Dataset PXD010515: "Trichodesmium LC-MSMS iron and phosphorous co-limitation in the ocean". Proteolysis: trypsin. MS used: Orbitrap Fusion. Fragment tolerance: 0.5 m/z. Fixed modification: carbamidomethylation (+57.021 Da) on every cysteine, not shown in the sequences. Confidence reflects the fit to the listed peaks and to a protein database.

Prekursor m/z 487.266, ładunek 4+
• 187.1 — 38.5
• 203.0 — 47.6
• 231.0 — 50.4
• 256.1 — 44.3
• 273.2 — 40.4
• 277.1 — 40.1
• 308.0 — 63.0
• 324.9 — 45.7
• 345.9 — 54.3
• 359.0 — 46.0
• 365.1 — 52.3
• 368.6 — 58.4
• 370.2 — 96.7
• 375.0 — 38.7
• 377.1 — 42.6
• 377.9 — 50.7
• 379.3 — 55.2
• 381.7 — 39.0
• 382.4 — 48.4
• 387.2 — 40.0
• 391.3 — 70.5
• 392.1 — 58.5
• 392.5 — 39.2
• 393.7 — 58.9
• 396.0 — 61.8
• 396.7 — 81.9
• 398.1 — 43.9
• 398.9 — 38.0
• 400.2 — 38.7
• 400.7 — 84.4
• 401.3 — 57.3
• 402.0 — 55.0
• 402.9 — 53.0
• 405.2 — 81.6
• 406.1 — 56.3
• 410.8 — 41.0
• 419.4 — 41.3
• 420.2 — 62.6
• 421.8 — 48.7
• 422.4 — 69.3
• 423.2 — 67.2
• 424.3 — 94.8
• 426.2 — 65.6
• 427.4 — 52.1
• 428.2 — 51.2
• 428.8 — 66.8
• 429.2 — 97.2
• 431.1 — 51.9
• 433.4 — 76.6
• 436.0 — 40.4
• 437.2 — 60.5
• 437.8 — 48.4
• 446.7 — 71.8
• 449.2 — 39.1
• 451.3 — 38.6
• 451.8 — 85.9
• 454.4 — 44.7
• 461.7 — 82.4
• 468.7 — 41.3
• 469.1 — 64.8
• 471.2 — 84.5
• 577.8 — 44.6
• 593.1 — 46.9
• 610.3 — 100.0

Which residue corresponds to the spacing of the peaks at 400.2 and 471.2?
The gap comes to 71.0. The residue that fits is alanine (A), residue mass 71.0.

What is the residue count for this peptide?
Residue count: 18.

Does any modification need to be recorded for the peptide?
No, there is none to report.

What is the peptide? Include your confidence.
- DVKPVAVEADHNSIAKPR | 95%

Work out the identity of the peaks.
187.1 → a2
400.2 → y3
471.2 → y4
610.3 → b6